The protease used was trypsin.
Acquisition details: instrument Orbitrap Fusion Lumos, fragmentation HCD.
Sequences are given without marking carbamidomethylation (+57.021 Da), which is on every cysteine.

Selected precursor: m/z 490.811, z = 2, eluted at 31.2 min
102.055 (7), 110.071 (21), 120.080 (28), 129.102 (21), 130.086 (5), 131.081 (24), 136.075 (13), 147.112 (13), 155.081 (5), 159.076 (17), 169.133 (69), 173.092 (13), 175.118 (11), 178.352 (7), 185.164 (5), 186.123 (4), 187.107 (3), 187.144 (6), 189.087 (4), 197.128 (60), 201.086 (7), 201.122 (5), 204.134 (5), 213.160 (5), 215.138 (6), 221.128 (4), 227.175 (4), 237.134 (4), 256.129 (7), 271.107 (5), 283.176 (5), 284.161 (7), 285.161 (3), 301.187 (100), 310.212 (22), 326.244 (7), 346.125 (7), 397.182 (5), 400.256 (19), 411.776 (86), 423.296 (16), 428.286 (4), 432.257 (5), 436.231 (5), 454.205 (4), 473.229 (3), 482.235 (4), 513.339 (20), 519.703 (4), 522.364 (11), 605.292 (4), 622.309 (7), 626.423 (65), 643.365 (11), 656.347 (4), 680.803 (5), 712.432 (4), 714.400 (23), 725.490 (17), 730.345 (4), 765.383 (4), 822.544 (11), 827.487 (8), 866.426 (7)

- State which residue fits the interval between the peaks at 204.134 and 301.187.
  Spacing 97.053 -> proline (P), residue mass 97.053.

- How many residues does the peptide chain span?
  It has 10 residues.

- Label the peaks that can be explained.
  129.102 y1-H2O | 130.086 y1-NH3 | 131.081 a2 | 147.112 y1 | 155.081 internal PG | 159.076 b2 | 169.133 internal PV-CO | 185.164 internal VI-CO | 186.123 y2-H2O | 187.107 y2-NH3 | 197.128 internal PV | 204.134 y2 | 213.160 internal VI | 227.175 internal II | 256.129 b3 | 283.176 y3-H2O | 284.161 y3-NH3 | 301.187 y3 | 310.212 internal PVI | 326.244 internal VII | 400.256 y4 | 411.776 y8++ | 423.296 internal PVII | 513.339 y5 | 522.364 internal PVIIV | 626.423 y6 | 725.490 y7 | 822.544 y8

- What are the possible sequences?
  SAPVIIVPGK, near certain

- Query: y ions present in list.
  y1, y2, y3, y4, y5, y6, y7 and y8.

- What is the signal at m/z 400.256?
  m/z 400.256: y4, the last 4 residues (VPGK), charge 1+.

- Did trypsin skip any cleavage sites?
  No missed sites.

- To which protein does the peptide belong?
  Adenine nucleotide alpha hydrolases-like superfamily protein (RD2, Q94II5), residues 166 to 175; number of other genes with the same peptide: 2.